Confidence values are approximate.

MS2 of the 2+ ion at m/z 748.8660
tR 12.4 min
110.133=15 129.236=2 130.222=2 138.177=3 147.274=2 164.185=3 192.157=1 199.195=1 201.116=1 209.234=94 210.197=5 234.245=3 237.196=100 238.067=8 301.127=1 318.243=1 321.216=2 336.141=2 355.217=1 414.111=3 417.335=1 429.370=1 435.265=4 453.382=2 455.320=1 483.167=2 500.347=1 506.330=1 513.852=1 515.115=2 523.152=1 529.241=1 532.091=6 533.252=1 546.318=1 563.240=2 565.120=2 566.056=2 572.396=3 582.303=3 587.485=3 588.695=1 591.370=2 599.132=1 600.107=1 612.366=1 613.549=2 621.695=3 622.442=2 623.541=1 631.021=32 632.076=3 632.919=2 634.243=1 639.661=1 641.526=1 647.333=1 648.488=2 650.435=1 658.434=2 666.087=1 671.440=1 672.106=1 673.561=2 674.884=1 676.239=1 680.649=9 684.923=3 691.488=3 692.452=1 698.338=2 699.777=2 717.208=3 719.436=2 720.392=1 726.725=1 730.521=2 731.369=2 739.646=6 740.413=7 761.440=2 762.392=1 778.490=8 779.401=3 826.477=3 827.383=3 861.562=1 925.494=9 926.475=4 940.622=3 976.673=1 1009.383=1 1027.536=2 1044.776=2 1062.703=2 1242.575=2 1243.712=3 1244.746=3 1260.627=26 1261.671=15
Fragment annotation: 1242.58 = y11-18
Assignment: HVPTHFSQQNSSK
Estimated probability: 60%
Observed mass: 1495.717 Da

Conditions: Sample conditions: run type: standard. Fragmentation type: HCD. Origin: chemical peptide synthesis.